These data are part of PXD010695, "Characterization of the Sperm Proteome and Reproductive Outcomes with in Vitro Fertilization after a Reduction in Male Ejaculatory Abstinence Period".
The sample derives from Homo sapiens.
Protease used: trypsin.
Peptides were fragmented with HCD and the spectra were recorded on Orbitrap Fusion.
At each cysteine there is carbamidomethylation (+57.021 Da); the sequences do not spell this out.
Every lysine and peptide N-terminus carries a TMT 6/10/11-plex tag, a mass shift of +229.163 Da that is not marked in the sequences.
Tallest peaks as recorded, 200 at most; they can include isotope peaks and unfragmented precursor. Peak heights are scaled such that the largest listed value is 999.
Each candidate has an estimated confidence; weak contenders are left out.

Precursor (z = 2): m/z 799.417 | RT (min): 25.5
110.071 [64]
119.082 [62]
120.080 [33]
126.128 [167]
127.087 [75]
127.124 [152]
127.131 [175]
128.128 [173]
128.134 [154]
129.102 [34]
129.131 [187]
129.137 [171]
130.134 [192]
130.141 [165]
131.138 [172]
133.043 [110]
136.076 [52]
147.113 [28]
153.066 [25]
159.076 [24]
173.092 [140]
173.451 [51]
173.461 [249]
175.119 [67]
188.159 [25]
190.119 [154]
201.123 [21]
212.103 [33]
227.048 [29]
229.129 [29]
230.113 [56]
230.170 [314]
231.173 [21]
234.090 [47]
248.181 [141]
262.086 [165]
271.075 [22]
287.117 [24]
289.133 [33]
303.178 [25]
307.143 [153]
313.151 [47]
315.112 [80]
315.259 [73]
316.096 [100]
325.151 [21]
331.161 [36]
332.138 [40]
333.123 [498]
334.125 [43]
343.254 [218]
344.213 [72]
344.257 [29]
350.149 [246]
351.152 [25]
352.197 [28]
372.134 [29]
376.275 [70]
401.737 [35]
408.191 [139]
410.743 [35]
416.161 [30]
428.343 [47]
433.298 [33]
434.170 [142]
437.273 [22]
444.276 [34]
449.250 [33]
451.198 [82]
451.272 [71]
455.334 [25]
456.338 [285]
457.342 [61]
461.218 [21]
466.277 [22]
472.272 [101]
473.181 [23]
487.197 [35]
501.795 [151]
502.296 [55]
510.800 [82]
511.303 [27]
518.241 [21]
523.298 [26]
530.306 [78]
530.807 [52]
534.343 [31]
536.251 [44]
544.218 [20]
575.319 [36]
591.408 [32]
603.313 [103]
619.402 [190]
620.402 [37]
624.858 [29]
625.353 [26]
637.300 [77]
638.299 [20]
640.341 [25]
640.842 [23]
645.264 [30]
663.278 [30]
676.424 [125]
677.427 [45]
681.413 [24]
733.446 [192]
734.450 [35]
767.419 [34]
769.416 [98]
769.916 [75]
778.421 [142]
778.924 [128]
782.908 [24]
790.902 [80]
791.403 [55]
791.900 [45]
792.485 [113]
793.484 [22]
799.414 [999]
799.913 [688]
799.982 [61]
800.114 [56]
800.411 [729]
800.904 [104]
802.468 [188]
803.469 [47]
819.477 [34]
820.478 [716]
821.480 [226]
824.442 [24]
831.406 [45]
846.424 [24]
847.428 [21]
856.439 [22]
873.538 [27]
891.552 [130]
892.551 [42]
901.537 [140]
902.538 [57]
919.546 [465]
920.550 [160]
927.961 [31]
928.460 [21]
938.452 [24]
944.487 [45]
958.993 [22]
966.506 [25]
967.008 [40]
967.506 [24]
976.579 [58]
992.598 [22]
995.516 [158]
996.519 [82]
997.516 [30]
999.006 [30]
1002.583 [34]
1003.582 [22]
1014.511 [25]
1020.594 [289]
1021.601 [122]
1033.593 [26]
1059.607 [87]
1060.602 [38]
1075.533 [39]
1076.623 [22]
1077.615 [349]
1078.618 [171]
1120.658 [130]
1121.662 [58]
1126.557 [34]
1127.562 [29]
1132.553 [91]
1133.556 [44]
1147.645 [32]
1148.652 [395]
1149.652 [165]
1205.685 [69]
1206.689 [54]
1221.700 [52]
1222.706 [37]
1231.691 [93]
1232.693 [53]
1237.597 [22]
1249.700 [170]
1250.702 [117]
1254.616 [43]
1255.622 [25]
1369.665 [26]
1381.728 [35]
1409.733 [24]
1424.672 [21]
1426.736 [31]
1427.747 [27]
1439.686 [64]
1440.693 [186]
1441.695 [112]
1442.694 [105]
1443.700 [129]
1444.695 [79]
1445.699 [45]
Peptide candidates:
- NQMPMLMGPPPR - very likely
Modified residues: only the fixed ones
Bond coverage: 8 of 11
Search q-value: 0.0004
Protein match: Diacylglycerol kinase alpha (DGKA, P23743)
Species: Homo sapiens
Peak labels: y1 (175.119); y4 (466.277); y5 (523.298); y7 (767.419); y9 (995.516); y10 (1126.557); y11 (1254.616); b1 (344.213); b2 (472.272); b3 (603.313); b5 (831.406); b6 (944.487); b7 (1075.533); b8 (1132.553); y3-NH3 (352.197); y4-NH3 (449.250); y11-NH3 (1237.597); a2 (444.276); a3 (575.319); p-NH3²⁺ (790.902); p²⁺ (799.414); tag ion (230.170); reporter (126.128); reporter (127.124); reporter (127.131); reporter (128.128); reporter (128.134); reporter (129.131); reporter (129.137); reporter (130.134); reporter (130.141); reporter (131.138); tag ion isotope (231.173); p-NH3²⁺ isotope (791.403); p-NH3²⁺ 2nd isotope (791.900); p²⁺ isotope (799.913); p²⁺ 2nd isotope (800.411); y9 isotope (996.519); y9 2nd isotope (997.516); y10 isotope (1127.562); b8 isotope (1133.556); y11 isotope (1255.622)